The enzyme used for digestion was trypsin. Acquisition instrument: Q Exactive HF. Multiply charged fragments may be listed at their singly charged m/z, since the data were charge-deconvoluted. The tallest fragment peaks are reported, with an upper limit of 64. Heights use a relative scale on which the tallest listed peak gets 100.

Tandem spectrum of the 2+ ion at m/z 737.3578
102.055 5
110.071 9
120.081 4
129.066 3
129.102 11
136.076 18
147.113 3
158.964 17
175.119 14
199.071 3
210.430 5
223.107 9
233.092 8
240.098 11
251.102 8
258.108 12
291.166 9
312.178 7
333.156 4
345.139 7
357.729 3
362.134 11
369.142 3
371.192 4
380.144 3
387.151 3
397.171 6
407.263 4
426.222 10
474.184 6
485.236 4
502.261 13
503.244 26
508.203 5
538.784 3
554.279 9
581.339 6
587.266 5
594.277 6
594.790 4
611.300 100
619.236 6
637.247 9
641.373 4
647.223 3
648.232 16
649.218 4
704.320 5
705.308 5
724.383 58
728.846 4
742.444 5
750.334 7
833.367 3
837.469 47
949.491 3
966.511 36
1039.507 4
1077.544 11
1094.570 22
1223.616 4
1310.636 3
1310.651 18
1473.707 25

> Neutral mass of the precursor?
Take the m/z, subtract 1.00728, multiply what remains by 2, and you get 1472.701 Da.

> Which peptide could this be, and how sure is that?
YSEQELIGQNHR
Est. probability: 99%

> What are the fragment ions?
102.055 imm(E)
110.071 imm(H)
136.076 imm(Y)
175.119 y(1)
223.107 a(2)
233.092 b(2)-H2O
240.098 int EQ-H2O
251.102 b(2)
258.108 int EQ
312.178 y(2)
345.139 int SEQ
362.134 b(3)-H2O
369.142 int EQE-H2O
371.192 int QEL
380.144 b(3)
387.151 int EQE
426.222 y(3)
474.184 int SEQE
508.203 b(4)
538.784 y(9)-H2O²⁺
554.279 y(4)
594.277 y(5)-NH3
611.300 y(5)
619.236 b(5)-H2O
637.247 b(5)
724.383 y(6)
728.846 prec-NH3²⁺
750.334 b(6)
837.469 y(7)
949.491 y(8)-NH3
966.511 y(8)
1077.544 y(9)-NH3
1094.570 y(9)
1223.616 y(10)
1310.651 y(11)
1473.707 prec

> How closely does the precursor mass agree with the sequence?
Theoretical m/z = 737.3577, thus error = +0.2 ppm.

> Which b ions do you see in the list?
b2, b3, b4, b5 and b6.

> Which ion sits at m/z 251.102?
The peak at m/z 251.102 is b(2): the first 2 residues (YS), charge 1+.